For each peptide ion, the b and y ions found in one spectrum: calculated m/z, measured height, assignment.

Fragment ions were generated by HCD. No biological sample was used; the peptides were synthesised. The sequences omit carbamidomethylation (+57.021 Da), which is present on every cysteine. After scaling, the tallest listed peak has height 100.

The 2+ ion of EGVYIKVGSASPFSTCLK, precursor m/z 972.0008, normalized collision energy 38
mz=147.113, height=11, assignment=y1
mz=187.071, height=41, assignment=b2
mz=260.197, height=13, assignment=y2
mz=286.140, height=100, assignment=b3
mz=420.228, height=28, assignment=y3
mz=449.203, height=30, assignment=b4
mz=521.275, height=22, assignment=y4
mz=562.287, height=7, assignment=b5
mz=608.307, height=29, assignment=y5
mz=690.382, height=1, assignment=b6
mz=691.361, height=4, assignment=y13(2+)
mz=755.376, height=6, assignment=y6
mz=789.451, height=9, assignment=b7
mz=846.472, height=3, assignment=b8
mz=852.428, height=48, assignment=y7
mz=939.460, height=15, assignment=y8
mz=1010.498, height=7, assignment=y9
mz=1091.573, height=3, assignment=b11
mz=1097.530, height=6, assignment=y10
mz=1154.551, height=29, assignment=y11
mz=1253.620, height=17, assignment=y12
mz=1381.714, height=11, assignment=y13
mz=1494.798, height=1, assignment=y14

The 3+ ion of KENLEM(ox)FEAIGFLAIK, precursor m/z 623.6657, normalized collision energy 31
mz=147.113, height=20, assignment=y1
mz=258.145, height=5, assignment=b2
mz=260.197, height=12, assignment=y2
mz=307.661, height=4, assignment=b5(2+)
mz=331.234, height=14, assignment=y3
mz=372.188, height=3, assignment=b3
mz=381.179, height=19, assignment=b6(2+)
mz=444.318, height=6, assignment=y4
mz=485.272, height=13, assignment=b4
mz=591.386, height=11, assignment=y5
mz=614.314, height=23, assignment=b5
mz=648.408, height=100, assignment=y6
mz=761.350, height=36, assignment=b6
mz=761.492, height=32, assignment=y7
mz=832.529, height=61, assignment=y8
mz=908.418, height=23, assignment=b7
mz=961.572, height=12, assignment=y9
mz=1037.461, height=13, assignment=b8
mz=1108.498, height=28, assignment=b9

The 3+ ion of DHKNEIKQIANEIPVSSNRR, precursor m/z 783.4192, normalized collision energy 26
mz=175.119, height=8, assignment=y1
mz=253.093, height=63, assignment=b2
mz=381.188, height=27, assignment=b3
mz=408.228, height=16, assignment=y7(2+)
mz=464.770, height=20, assignment=y8(2+)
mz=495.231, height=4, assignment=b4
mz=621.831, height=9, assignment=y11(2+)
mz=624.274, height=6, assignment=b5
mz=678.373, height=5, assignment=y12(2+)
mz=710.863, height=9, assignment=b12(2+)
mz=737.358, height=10, assignment=b6
mz=742.402, height=16, assignment=y13(2+)
mz=767.405, height=18, assignment=b13(2+)
mz=806.450, height=33, assignment=y14(2+)
mz=815.448, height=17, assignment=y7
mz=862.992, height=28, assignment=y15(2+)
mz=927.513, height=27, assignment=y16(2+)
mz=984.535, height=100, assignment=y17(2+)
mz=1048.582, height=81, assignment=y18(2+)
mz=1087.569, height=7, assignment=b19(2+)

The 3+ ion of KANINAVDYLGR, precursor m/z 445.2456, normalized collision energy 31
mz=175.119, height=10, assignment=y1
mz=200.139, height=6, assignment=b2
mz=232.140, height=15, assignment=y2
mz=254.648, height=1, assignment=y4(2+)
mz=271.158, height=6, assignment=b5(2+)
mz=306.677, height=3, assignment=b6(2+)
mz=314.182, height=7, assignment=b3
mz=345.224, height=23, assignment=y3
mz=427.266, height=14, assignment=b4
mz=508.288, height=46, assignment=y4
mz=541.309, height=13, assignment=b5
mz=612.346, height=39, assignment=b6
mz=623.315, height=100, assignment=y5
mz=711.415, height=2, assignment=b7
mz=722.383, height=11, assignment=y6
mz=793.420, height=3, assignment=y7
mz=826.442, height=6, assignment=b8

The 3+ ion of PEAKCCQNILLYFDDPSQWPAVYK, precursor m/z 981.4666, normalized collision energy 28
mz=147.113, height=9, assignment=y1
mz=227.103, height=11, assignment=b2
mz=298.140, height=13, assignment=b3
mz=310.176, height=44, assignment=y2
mz=409.245, height=8, assignment=y3
mz=426.235, height=8, assignment=b4
mz=480.282, height=6, assignment=y4
mz=494.702, height=27, assignment=b8(2+)
mz=538.282, height=31, assignment=y9(2+)
mz=551.244, height=67, assignment=b9(2+)
mz=577.334, height=100, assignment=y5
mz=586.265, height=6, assignment=b5
mz=595.796, height=3, assignment=y10(2+)
mz=607.786, height=77, assignment=b10(2+)
mz=664.328, height=44, assignment=b11(2+)
mz=726.843, height=4, assignment=y12(2+)
mz=745.860, height=20, assignment=b12(2+)
mz=763.414, height=34, assignment=y6
mz=808.375, height=5, assignment=y13(2+)
mz=819.394, height=5, assignment=b13(2+)
mz=874.355, height=7, assignment=b7
mz=876.908, height=9, assignment=b14(2+)
mz=891.472, height=7, assignment=y7
mz=934.421, height=16, assignment=b15(2+)
mz=978.504, height=11, assignment=y8
mz=988.398, height=10, assignment=b8
mz=1075.557, height=88, assignment=y9
mz=1101.482, height=23, assignment=b9
mz=1183.533, height=5, assignment=b19(2+)
mz=1190.584, height=27, assignment=y10
mz=1214.566, height=21, assignment=b10
mz=1305.611, height=47, assignment=y11
mz=1327.650, height=26, assignment=b11
mz=1452.679, height=45, assignment=y12
mz=1490.713, height=6, assignment=b12
mz=1615.743, height=33, assignment=y13
mz=1728.827, height=12, assignment=y14
mz=1841.911, height=3, assignment=y15

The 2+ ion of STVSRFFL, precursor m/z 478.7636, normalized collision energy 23
mz=132.102, height=69, assignment=y1
mz=189.087, height=40, assignment=b2
mz=279.170, height=9, assignment=y2
mz=288.155, height=2, assignment=b3
mz=339.682, height=3, assignment=b6(2+)
mz=375.187, height=1, assignment=b4
mz=384.724, height=18, assignment=y6(2+)
mz=426.239, height=3, assignment=y3
mz=435.248, height=4, assignment=y7(2+)
mz=531.289, height=5, assignment=b5
mz=582.340, height=7, assignment=y4
mz=669.372, height=69, assignment=y5
mz=678.357, height=17, assignment=b6
mz=768.440, height=100, assignment=y6
mz=869.488, height=2, assignment=y7